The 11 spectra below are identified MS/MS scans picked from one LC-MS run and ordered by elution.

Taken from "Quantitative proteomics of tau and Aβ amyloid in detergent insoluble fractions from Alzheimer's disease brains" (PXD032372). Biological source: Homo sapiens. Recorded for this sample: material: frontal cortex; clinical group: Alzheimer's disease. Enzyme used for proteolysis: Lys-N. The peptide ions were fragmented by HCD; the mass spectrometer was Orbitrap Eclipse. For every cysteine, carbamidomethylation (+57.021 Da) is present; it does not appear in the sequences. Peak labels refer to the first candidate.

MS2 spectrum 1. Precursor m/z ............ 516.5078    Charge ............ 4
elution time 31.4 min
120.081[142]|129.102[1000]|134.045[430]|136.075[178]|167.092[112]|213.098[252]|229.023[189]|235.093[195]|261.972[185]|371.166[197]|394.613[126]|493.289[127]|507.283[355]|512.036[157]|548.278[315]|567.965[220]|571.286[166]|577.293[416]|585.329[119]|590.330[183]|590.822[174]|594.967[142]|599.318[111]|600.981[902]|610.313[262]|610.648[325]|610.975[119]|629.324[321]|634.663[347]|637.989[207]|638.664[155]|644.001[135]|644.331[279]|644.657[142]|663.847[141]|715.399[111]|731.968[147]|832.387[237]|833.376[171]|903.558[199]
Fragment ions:
  134.05 y1
  577.29 y5
  507.28 b8^2+
  610.65 b15^3+ 13C
  548.28 b13^3+
  644.33 b16^3+ 13C
  610.31 b15^3+
  235.09 y2
  590.33 b10-H2O^2+
  590.82 b10-NH3^2+
  663.85 b11^2+
  644.00 b16^3+
  599.32 b10^2+
What it could be: {"KWRRSEGLPSECRSVTD": "highly likely"}
Protein's organism: Homo sapiens
Precursor neutral mass: 2062.002 Da
Order not shown by the fragments: K1-L8, P9-S10, S14-V15

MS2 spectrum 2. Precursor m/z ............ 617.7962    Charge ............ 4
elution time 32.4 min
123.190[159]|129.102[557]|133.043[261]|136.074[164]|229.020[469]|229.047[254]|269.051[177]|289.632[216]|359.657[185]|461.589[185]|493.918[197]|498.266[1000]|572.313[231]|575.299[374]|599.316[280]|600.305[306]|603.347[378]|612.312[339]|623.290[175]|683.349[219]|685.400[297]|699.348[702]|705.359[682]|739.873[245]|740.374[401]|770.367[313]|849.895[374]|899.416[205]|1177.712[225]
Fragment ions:
  498.27 y4
  699.35 y6
  705.36 b12^2+
  849.90 b14^2+
  575.30 b10^2+
  612.31 y5
  770.37 y7
  685.40 b6
  133.04 imm(C(cam))
  572.31 b5
  899.42 y8
  136.07 imm(Y)
What it could be: {"KRSEALPEHTPYCEASNPRPE": "highly likely"}
Protein's organism: Homo sapiens
Precursor neutral mass: 2467.156 Da
Order not shown by the fragments: K1-A5, P7-T10, P11-Y12, P18-E21

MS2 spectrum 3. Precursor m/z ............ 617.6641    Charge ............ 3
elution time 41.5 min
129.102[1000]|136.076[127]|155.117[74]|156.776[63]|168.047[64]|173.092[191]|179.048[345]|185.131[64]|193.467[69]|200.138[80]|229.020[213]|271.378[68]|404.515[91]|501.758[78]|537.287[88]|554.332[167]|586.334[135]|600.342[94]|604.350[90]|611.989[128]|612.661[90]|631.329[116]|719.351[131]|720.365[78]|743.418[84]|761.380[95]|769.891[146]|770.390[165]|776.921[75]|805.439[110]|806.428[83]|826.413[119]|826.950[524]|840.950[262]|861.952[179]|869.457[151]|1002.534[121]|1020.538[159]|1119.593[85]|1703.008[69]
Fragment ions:
  179.05 y1
  861.95 y15^2+
  770.39 y13^2+ 13C
  769.89 y13^2+
  719.35 y6
  611.99 parent-NH3^3+
  136.08 imm(Y)
  826.41 y14^2+
  761.38 y13-NH3^2+
  200.14 b2
What it could be: {"KALTSVVNYREPKSVC": "highly likely"}
Protein's organism: Homo sapiens
Precursor neutral mass: 1849.970 Da
Order not shown by the fragments: T4-R10, E11-V15

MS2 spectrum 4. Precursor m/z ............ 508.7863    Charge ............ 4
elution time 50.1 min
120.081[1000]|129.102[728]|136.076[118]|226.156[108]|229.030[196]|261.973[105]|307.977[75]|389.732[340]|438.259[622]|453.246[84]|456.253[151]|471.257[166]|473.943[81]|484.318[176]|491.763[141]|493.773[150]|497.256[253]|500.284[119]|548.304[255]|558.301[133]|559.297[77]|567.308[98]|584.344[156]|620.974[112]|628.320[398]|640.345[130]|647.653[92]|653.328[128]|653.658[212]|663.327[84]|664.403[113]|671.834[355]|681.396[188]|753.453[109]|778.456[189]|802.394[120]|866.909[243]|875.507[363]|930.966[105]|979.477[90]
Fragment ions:
  120.08 imm(F)
  438.26 y8^2+
  875.51 y8
  389.73 y7^2+
  778.46 y7
  681.40 y6
  484.32 b4
  584.34 y5
  456.25 y4
  493.77 y9-H2O^2+
  558.30 y10-NH3^2+
  640.35 y11^2+
  664.40 b6-H2O
  753.45 b7
  226.16 int. PK
What it could be: {"KILEPTAFQEPPPKPSRP": "highly likely"}
Protein's organism: Homo sapiens
Precursor neutral mass: 2031.116 Da
Order not shown by the fragments: K1-E4, P5-A7, F8-E10, P15-P18

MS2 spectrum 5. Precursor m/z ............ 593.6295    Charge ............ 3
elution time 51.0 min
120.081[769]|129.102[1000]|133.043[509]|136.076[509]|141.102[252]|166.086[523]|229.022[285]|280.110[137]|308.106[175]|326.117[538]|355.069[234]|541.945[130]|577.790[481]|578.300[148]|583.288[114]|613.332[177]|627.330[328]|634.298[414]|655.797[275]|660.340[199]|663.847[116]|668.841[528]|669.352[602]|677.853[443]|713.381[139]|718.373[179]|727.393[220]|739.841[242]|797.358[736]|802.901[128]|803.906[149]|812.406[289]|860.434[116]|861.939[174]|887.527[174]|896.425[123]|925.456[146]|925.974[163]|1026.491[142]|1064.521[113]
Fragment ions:
  120.08 imm(F)
  326.12 y2
  668.84 b12-H2O^2+
  166.09 y1
  133.04 imm(C(cam))
  577.79 b10^2+
  677.85 b12^2+
  627.33 b11^2+
  727.39 b13^2+
  308.11 y2-H2O
What it could be: {"KVTPQREEGEVTVCF": "highly likely"}
Protein's organism: Homo sapiens
Precursor neutral mass: 1777.867 Da
Order not shown by the fragments: K1-E10
Further peaks fit a co-eluting peptide: KHNNCM(+15.99)ASHLTPAVYARLCD, charge 4, m/z 594.28; its peaks: y5 634.30, y6 797.36, y7 896.43, y9 1064.52

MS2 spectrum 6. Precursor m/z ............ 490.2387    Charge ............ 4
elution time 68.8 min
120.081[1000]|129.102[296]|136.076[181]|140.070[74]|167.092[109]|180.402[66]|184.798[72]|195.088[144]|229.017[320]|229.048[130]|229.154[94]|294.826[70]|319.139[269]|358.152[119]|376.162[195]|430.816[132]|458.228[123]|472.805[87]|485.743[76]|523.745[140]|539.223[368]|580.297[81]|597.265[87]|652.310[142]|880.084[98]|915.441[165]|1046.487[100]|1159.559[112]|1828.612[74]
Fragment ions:
  120.08 imm(F)
  539.22 y4
  319.14 y2
  376.16 y3
  136.08 imm(Y)
  915.44 b8
  195.09 int. GH
  652.31 y5
  523.75 b9^2+
  458.23 b8^2+
  358.15 y3-H2O
  1159.56 b10
  167.09 int. GH-CO
  1046.49 b9
  580.30 b10^2+
  485.74 parent-H2O^4+
What it could be: {"KTKPSDEEMLFIYGHY": "highly likely"}
Protein's organism: Homo sapiens
Precursor neutral mass: 1956.926 Da
Order not shown by the fragments: K1-E8, H15-Y16

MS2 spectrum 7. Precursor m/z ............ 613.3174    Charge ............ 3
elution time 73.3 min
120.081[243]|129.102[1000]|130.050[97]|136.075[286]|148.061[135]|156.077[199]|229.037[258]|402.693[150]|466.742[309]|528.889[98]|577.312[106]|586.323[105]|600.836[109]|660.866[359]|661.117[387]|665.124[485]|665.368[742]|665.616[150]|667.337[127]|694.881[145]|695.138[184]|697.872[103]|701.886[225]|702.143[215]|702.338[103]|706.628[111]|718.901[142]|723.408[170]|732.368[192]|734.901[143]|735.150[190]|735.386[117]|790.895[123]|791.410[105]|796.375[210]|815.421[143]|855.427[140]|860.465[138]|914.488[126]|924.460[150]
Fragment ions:
  120.08 imm(F)
  796.38 y6
  732.37 y12-H2O^2+
  924.46 y7
  815.42 b7
  855.43 y14^2+
  860.47 y7-CH4SO
  667.34 y5
  914.49 b8
  790.90 y13^2+
  577.31 b10-H2O^2+
  586.32 b10^2+
  702.34 b6
What it could be: {"KEVTDEIVKEFM(+15.99)TPR": "almost certain"}
Protein's organism: Homo sapiens
Precursor neutral mass: 1836.930 Da
Order not shown by the fragments: V3-E6, F11-R15

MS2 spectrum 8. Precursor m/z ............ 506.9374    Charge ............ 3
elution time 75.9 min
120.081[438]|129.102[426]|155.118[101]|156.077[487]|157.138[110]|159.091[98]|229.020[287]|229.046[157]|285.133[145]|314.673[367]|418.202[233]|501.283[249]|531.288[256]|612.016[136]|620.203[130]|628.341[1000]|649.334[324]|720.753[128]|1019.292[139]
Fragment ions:
  628.34 y5
  120.08 imm(F)
  314.67 y5^2+
  649.33 b5
  531.29 y4
  418.20 y3
What it could be: {"KFMELLEPLNER": "highly likely"}
Protein's organism: Homo sapiens
Precursor neutral mass: 1517.790 Da
Order not shown by the fragments: K1-L5, L6-E7, N10-R12

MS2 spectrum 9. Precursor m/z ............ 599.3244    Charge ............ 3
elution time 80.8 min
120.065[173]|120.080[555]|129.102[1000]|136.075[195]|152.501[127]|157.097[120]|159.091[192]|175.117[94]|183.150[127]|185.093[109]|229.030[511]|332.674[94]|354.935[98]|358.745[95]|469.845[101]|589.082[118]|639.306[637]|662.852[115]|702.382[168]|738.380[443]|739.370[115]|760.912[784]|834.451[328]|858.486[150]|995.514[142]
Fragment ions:
  129.10 y1-H2O
  639.31 y6
  120.08 imm(F)
  738.38 y7
  834.45 y16^2+
  136.08 imm(Y)
  702.38 b6
  858.49 b8
  995.51 y10
What it could be: {"KTFPLDVGSIVGYSGQK": "highly likely"}
Protein's organism: Homo sapiens
Precursor neutral mass: 1794.951 Da
Order not shown by the fragments: T2-D6, S9-I10, G12-K17

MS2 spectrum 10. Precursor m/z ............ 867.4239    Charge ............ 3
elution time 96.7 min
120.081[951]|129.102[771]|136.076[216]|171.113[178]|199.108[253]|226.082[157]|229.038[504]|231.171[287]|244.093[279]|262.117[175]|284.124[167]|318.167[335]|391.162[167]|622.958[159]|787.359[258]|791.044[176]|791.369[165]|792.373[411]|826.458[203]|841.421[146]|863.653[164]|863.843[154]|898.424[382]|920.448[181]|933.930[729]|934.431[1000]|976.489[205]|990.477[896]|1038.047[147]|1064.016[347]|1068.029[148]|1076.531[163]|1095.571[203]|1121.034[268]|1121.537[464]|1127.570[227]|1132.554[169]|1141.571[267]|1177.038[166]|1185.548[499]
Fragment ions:
  934.43 b16^2+ 13C
  120.08 imm(F)
  990.48 b17^2+
  933.93 b16^2+
  1185.55 b20^2+
  1121.54 b19^2+ 13C
  792.37 b13^2+
  898.42 b15^2+
  1064.02 b18^2+
  231.17 y2
  244.09 int. NE
  1121.03 b19^2+
  136.08 imm(Y)
  826.46 b7
  262.12 int. FN
  284.12 int. PDA
  391.16 int. FNE
  1177.04 b20-NH3^2+
  226.08 int. NE-H2O
What it could be: {"KYRAAHVFFTDSCPDALFNELV": "highly likely"}
Protein's organism: Homo sapiens
Precursor neutral mass: 2599.250 Da
Order not shown by the fragments: K1-V7, F8-C13, P14-D15, L21-V22

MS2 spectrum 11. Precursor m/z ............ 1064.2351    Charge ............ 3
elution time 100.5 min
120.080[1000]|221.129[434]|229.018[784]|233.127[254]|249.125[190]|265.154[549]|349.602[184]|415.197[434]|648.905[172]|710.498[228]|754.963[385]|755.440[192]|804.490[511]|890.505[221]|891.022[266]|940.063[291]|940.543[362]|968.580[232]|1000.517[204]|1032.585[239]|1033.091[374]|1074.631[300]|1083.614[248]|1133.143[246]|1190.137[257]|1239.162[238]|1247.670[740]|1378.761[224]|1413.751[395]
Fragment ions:
  120.08 imm(F)
  1247.67 b23^2+
  265.15 y2
  804.49 b14^2+
  221.13 int. TF-CO
  754.96 b13^2+
  1033.09 b19^2+ 13C
  940.06 b17^2+
  1190.14 b22^2+
  1032.59 b19^2+
  1239.16 b23-NH3^2+
  968.58 b8
  710.50 b6
  890.51 b16^2+
  249.13 int. TF
What it could be: {"KKNIILEEGKEILVGDVGQTVDDPYATFV": "highly likely"}
Protein's organism: Homo sapiens
Precursor neutral mass: 3189.683 Da
Order not shown by the fragments: K1-L6, G9-L13, G15-D16, G18-Q19, T20-D22, P24-T27, F28-V29